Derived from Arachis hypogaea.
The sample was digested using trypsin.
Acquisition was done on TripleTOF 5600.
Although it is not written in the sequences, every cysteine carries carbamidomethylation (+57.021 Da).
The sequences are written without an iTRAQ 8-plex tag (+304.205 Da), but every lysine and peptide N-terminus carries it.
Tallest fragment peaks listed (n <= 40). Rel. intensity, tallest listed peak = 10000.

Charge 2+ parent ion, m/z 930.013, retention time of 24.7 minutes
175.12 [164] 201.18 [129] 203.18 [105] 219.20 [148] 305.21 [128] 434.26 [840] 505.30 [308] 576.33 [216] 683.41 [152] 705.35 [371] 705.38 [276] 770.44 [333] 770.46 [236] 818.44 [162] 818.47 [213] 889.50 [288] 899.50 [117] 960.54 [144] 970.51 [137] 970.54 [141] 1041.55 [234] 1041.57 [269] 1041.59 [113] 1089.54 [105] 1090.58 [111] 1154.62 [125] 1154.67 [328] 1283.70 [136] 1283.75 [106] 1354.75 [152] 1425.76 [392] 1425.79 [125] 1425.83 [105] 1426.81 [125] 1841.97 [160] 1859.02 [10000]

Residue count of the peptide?
Length: 15 residues.

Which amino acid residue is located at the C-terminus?
Arginine (R)

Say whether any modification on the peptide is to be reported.
No, nothing to report.

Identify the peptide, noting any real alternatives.
EAAELAAESPQGILR
P(correct): 0.99

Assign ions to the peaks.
{"b1": 434.26, "y14": 1425.76, "y11": 1154.67, "b2": 505.30, "b6": 889.50, "b4": 705.38, "y10": 1041.57, "y7": 770.46, "b3": 576.33, "b5": 818.47, "y1": 175.12, "y6": 683.41, "y13": 1354.75, "b7": 960.54, "y9": 970.54, "y12": 1283.70, "y8": 899.50}